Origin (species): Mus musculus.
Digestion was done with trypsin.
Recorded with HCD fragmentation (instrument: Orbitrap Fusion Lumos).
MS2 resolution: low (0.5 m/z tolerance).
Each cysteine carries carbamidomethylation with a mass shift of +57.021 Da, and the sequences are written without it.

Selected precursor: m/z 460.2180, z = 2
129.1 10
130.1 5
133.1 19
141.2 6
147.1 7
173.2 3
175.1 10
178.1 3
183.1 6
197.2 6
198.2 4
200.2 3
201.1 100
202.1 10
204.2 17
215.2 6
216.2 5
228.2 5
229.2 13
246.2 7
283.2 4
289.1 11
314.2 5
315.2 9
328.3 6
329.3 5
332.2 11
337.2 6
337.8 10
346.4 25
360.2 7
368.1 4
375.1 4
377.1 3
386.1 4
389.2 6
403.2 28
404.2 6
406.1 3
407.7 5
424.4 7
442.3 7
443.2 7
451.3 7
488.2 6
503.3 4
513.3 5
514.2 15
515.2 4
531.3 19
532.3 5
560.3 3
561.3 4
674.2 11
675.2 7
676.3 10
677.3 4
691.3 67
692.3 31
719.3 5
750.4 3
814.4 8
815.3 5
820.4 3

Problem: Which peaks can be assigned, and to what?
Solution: 147.1 = y1 +K; 204.2 = y2 +G; 332.2 = y3 +Q; 403.2 = y4 +A; 531.3 = y5 +Q; 691.3 = y6 +C; 346.4 = y6^2+; 229.2 = b2 +DL; 389.2 = b3 +C; 129.1 = y1-18; 314.2 = y3-18; 315.2 = y3-17; 513.3 = y5-18; 514.2 = y5-17; 674.2 = y6-17; 201.1 = a2; 560.3 = a5; 404.2 = y4 M+1; 515.2 = y5-17 M+1; 532.3 = y5 M+1; 692.3 = y6 M+1

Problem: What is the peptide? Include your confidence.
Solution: DLCQAQGK
Estimated confidence: almost certain, 99%

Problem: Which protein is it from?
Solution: Alpha-fetoprotein (Afp, P02772), residues 532 to 539.

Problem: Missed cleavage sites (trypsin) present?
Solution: Missed cleavages: none.

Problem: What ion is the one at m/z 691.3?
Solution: m/z 691.3: y6, the last 6 residues (CQAQGK), charge 1+.